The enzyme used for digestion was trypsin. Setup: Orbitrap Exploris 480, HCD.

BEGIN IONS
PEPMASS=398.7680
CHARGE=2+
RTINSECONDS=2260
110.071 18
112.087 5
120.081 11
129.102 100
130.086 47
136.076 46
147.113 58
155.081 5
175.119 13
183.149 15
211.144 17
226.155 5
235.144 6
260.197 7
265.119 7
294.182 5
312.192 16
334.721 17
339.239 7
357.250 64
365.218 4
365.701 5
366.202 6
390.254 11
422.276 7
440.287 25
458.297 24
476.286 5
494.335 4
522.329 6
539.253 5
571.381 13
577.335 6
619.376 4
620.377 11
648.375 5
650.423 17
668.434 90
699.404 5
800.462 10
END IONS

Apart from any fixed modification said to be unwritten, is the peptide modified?
The answer is no.

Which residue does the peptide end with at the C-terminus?
Lysine, i.e. K.

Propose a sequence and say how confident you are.
KPLTPLK
Confidence: 0.99

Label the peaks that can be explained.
{"147.113": "y1", "260.197": "y2", "357.250": "y3", "458.297": "y4", "571.381": "y5", "668.434": "y6", "334.721": "y6 2+", "226.155": "b2", "339.239": "b3", "440.287": "b4", "650.423": "b6", "129.102": "y1-H2O", "130.086": "y1-NH3", "422.276": "b4-H2O", "390.254": "parent-NH3 2+", "183.149": "internal PL-CO", "211.144": "internal PL", "294.182": "internal PLT-H2O", "312.192": "internal PLT", "522.329": "internal PLTPL"}

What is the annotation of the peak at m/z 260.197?
Peak m/z 260.197 -> y2: the last 2 residues (LK), charge 1+.

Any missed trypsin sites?
Count: 0.